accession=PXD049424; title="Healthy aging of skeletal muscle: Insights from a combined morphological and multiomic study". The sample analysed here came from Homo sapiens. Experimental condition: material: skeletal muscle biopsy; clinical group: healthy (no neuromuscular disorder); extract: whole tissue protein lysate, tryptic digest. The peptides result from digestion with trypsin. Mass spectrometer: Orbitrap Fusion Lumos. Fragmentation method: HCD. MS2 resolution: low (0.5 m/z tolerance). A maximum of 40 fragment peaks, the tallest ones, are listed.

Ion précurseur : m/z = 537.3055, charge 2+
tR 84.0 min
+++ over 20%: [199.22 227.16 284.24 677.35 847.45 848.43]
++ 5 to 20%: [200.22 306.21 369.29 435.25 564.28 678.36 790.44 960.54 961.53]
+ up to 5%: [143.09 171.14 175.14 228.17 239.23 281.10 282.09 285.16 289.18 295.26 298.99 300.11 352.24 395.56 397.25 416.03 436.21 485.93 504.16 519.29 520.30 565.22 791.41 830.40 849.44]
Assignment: LLGLLEEMR
Probability: 0.99
Alternative assignments: n/a
Mods: none
Formula: C47H84N12O14S
Monoisotopic mass: 1072.5951 Da
Precursor mass error: +1.3 ppm
Matched intensity: 89%
Backbone bonds with an ion: 8 of 8
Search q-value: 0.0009
Observed mass: 1072.596 Da
Peptide ends: one end was not made by the enzyme
Labelled peaks: 175.14 is y1, 199.22 is a2, 227.16 is b2, 284.24 is b3, 289.18 is y2-NH3, 306.21 is y2, 369.29 is a4, 397.25 is b4, 435.25 is y3, 436.21 is y3 isotope, 564.28 is y4, 565.22 is y4 isotope, 677.35 is y5, 678.36 is y5 isotope, 790.44 is y6, 791.41 is y6 isotope, 847.45 is y7, 848.43 is y7 isotope, 960.54 is y8, 961.53 is y8 isotope